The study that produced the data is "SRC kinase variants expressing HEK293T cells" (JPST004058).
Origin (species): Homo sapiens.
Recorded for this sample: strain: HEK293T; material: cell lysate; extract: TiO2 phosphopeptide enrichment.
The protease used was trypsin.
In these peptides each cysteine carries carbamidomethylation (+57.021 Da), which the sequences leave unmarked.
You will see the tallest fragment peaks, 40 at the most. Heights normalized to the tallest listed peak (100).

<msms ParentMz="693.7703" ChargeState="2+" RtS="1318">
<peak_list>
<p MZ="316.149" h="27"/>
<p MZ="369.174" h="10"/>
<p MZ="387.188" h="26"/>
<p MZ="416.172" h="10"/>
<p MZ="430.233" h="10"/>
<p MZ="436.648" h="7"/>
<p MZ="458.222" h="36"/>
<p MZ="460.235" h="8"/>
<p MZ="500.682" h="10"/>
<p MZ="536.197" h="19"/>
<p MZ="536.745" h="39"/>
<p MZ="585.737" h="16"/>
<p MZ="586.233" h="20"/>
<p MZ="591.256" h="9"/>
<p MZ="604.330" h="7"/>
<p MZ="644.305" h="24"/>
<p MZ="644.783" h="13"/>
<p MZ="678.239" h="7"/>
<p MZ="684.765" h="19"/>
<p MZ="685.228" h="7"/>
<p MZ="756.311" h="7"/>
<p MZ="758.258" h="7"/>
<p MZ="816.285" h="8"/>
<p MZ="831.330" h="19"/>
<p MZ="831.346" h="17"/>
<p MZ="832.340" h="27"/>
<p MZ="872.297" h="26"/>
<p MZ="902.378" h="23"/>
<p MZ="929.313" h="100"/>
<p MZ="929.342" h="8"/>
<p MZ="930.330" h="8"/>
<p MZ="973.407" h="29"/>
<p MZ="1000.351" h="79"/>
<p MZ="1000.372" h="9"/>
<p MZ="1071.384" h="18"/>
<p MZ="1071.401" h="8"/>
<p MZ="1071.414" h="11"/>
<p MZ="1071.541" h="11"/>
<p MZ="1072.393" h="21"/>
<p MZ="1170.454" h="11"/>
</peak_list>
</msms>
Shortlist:
1. SEVAAGGGS(ph)WDDR (99%)
Monoisotopic mass: 1385.5249 Da
Precursor mass error: +0.8 ppm
Share of listed intensity explained: 72%
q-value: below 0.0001
Protein: Microtubule-associated protein 1S (MAP1S, Q66K74)
Position in protein: 313-325
Neutral mass: 1385.526 Da
What each peak is: 316.149 -> b3, 369.174 -> b4-H2O, 387.188 -> b4, 416.172 -> y8-H3PO4 2+, 436.648 -> y7 2+, 458.222 -> b5, 500.682 -> y9 2+, 536.197 -> y10 2+, 536.745 -> y11-H3PO4 2+, 585.737 -> y11 2+, 591.256 -> y4, 644.783 -> parent-H3PO4 2+, 684.765 -> parent-H2O 2+, 758.258 -> y5, 831.330 -> y8-H3PO4, 872.297 -> y7, 902.378 -> y9-H3PO4, 929.313 -> y8, 973.407 -> y10-H3PO4, 1000.351 -> y9, 1071.384 -> y10, 1170.454 -> y11